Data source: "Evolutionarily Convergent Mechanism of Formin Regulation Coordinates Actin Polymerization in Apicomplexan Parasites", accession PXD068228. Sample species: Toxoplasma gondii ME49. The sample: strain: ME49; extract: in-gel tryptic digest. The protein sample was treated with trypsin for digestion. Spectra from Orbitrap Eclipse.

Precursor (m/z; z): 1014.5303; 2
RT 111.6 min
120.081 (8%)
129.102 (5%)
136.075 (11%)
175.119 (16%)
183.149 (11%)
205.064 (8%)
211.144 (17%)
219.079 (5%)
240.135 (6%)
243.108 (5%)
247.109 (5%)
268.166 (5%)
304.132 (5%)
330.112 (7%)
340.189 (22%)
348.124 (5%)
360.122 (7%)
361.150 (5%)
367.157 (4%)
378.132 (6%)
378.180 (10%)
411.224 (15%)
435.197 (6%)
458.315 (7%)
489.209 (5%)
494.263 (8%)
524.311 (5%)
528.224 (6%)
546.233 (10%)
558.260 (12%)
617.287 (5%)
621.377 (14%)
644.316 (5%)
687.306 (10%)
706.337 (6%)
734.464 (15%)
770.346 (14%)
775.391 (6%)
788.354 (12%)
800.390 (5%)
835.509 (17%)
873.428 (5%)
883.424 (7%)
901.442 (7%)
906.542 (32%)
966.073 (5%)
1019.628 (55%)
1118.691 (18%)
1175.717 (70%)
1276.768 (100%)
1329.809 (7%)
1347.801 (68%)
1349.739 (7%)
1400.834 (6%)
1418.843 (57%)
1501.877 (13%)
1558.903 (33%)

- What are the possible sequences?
  GAGGYGM(ox)AATGVIATLYGLLR
How sure: 0.99

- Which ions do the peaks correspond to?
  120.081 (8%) ?
129.102 (5%) ?
136.075 (11%) Y immonium
175.119 (16%) y1
183.149 (11%) ?
205.064 (8%) int. GM(ox)
211.144 (17%) ?
219.079 (5%) int. M(ox)A
240.135 (6%) ?
243.108 (5%) b4
247.109 (5%) ?
268.166 (5%) ?
304.132 (5%) ?
330.112 (7%) ?
340.189 (22%) ?
348.124 (5%) ?
360.122 (7%) ?
361.150 (5%) ?
367.157 (4%) ?
378.132 (6%) ?
378.180 (10%) ?
411.224 (15%) ?
435.197 (6%) ?
458.315 (7%) y4
489.209 (5%) ?
494.263 (8%) ?
524.311 (5%) ?
528.224 (6%) ?
546.233 (10%) b7-CH4SO
558.260 (12%) ?
617.287 (5%) ?
621.377 (14%) y5
644.316 (5%) ?
687.306 (10%) ?
706.337 (6%) ?
734.464 (15%) y6
770.346 (14%) ?
775.391 (6%) ?
788.354 (12%) ?
800.390 (5%) ?
835.509 (17%) y7
873.428 (5%) ?
883.424 (7%) ?
901.442 (7%) ?
906.542 (32%) y8
966.073 (5%) ?
1019.628 (55%) y9
1118.691 (18%) y10
1175.717 (70%) y11
1276.768 (100%) y12
1329.809 (7%) y13-H2O
1347.801 (68%) y13
1349.739 (7%) ?
1400.834 (6%) y14-H2O
1418.843 (57%) y14
1501.877 (13%) y15-CH4SO
1558.903 (33%) y16-CH4SO

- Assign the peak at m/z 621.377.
  mz=621.377; ion=y5; description=the last 5 residues (YGLLR), charge 1+

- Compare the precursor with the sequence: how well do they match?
  Theoretical m/z 1014.5328; mass error -2.4 ppm.

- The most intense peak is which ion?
  The peak at m/z 1276.768 is assigned to y12, which represents the last 12 residues (TGVIATLYGLLR), charge 1+.

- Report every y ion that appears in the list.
  y1, y4, y5, y6, y7, y8, y9, y10, y11, y12, y13 and y14.